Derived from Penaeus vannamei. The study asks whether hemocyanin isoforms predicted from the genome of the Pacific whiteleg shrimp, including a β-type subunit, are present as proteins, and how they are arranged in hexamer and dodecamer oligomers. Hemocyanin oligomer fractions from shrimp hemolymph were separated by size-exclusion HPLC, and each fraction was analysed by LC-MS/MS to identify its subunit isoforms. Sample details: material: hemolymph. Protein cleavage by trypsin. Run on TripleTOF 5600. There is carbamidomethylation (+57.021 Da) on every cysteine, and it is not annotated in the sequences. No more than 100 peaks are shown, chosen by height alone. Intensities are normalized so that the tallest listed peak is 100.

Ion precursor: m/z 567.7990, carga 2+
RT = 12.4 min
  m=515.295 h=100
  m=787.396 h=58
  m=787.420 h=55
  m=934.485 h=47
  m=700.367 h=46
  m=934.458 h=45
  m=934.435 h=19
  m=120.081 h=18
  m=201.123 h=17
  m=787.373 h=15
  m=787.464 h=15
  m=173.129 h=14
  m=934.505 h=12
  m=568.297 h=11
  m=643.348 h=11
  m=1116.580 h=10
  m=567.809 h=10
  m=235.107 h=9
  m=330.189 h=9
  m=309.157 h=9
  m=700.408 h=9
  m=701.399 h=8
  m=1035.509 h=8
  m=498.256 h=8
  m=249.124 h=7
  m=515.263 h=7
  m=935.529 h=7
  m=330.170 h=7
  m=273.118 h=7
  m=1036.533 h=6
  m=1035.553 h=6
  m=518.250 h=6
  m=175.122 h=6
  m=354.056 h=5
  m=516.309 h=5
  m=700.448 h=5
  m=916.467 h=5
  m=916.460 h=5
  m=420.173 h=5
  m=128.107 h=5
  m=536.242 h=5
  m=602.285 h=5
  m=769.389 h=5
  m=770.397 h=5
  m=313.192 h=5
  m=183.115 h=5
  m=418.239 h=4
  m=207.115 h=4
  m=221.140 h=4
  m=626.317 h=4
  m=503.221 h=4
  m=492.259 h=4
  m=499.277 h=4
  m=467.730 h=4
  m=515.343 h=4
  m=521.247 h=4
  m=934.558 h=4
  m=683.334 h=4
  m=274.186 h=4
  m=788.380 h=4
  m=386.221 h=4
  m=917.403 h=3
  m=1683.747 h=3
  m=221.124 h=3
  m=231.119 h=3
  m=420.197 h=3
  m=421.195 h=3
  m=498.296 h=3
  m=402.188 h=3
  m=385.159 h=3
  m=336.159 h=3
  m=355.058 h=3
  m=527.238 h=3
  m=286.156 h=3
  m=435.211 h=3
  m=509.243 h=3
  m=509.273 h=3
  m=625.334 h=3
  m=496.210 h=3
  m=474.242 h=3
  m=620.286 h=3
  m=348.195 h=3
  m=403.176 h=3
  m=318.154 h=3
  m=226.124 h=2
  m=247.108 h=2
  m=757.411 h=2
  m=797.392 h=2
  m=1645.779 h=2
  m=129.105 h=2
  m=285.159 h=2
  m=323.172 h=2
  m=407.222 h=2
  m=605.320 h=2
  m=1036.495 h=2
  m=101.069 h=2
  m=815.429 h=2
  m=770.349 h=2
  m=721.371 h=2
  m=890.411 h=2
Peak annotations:
y1 +R 175.122
y2 +V 274.186
y4 +GS 418.239
y5 +P 515.295
y6 +Q 643.348
y7 +G 700.367
y8 +S 787.396
y9 +F 934.485
y9++ 467.730
y10 +T 1035.509
b2 +VT 201.123
b3 +F 348.195
y5-NH3 498.256
y6-H2O 625.334
y6-NH3 626.317
y7-NH3 683.334
y8-H2O 769.389
y9-H2O 916.460
b2-H2O 183.115
b5-H2O 474.242
b6-H2O 602.285
a2 173.129
internal FS 235.107
internal TF 249.124
internal SGQ 273.118
immonium Q 101.069
immonium F 120.081
y8-H2O 13C 770.397
Hits: {"VTFSGQPGSVR": "99%"}
Modified residues: none | Elemental formula: C49H79N15O16 | Share of listed intensity explained: 48% | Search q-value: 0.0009 | Measured neutral mass: 1133.583 Da | Order taken from the database: G8-S9